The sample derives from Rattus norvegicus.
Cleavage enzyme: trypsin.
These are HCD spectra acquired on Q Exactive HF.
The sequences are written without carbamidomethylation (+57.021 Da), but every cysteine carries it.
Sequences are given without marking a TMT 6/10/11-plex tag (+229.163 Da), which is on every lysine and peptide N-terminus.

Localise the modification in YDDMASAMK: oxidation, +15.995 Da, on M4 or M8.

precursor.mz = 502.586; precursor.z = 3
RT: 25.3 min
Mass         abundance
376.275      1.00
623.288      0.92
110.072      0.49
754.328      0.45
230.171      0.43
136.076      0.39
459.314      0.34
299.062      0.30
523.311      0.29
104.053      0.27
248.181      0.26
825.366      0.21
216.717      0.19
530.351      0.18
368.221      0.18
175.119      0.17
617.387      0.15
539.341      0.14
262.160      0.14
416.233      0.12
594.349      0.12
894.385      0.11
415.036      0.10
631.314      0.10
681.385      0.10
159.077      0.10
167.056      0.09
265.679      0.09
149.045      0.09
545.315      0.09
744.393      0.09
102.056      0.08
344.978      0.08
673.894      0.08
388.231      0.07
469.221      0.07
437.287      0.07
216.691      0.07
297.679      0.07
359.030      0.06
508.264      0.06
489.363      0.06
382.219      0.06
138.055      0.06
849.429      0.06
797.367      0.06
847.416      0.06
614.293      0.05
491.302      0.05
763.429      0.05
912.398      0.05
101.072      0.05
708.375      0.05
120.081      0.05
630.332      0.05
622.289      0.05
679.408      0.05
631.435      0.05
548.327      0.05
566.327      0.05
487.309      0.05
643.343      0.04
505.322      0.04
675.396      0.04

With the modification at M8, the peptide reads YDDMASAM(+15.99)K. On the basis of y2 at 523.311, b4 at 754.328 and b5 at 825.366, the site that fits is M8, not M4.

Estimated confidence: confident, 99%
Peak identities: 376.275 [y1], 623.288 [b3], 754.328 [b4], 230.171 [tag ion], 136.076 [imm(Y)], 459.314 [y2-CH4SO], 523.311 [y2], 104.053 [imm(M)], 825.366 [b5], 530.351 [y3-CH4SO], 617.387 [y4-CH4SO], 262.160 [y2²⁺], 594.349 [y3], 894.385 [b6-H2O], 681.385 [y4], 159.077 [int(AS)], 265.679 [y3-CH4SO²⁺], 297.679 [y3²⁺], 508.264 [b2], 797.367 [a5], 912.398 [b6]